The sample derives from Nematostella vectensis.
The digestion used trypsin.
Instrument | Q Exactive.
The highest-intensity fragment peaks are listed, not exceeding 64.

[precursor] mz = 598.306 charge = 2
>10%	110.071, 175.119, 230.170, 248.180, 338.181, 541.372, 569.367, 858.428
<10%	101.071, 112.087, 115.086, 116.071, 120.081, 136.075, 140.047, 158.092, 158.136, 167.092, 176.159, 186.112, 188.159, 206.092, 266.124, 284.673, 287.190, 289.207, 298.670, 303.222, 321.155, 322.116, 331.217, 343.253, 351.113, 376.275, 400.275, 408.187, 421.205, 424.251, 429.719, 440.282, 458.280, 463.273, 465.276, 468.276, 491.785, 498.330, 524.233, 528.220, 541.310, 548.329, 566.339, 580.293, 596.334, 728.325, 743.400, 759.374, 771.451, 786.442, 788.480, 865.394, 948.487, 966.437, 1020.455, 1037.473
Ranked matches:
#1 (+229.16)-THQFDYR, 0.99
PTMs: a TMT 6/10/11-plex tag on the N-terminus
Formula: C51[13C]4H79N14[15N]O15
Monoisotopic mass: 1194.5985 Da
Matched intensity: 61%
From protein: EF-hand domain-containing family member C2 (NEMVEDRAFT_v1g193638, A7SUE4)
Protein positions: 23-29
Taxon: Nematostella vectensis
Measured neutral mass: 1194.597 Da
Order not shown by the fragments: none
Peak identities: y1 +R at 175.12; y2 +Y at 338.18; y6 at 865.39; b1 +(+229.16)-T at 331.22; b2 +H at 468.28; b3 +Q at 596.33; b4 +F at 743.40; b5 +D at 858.43; b5²⁺ at 429.72; y1-NH3 at 158.09; y2-NH3 at 321.16; b5-NH3²⁺ at 421.21; a1 at 303.22; a2 at 440.28; int HQ at 266.12; int HQFD at 528.22; immonium Q at 101.07; immonium H at 110.07; immonium R-NH3 at 112.09; immonium F at 120.08; immonium Y at 136.08; intact tag at 230.17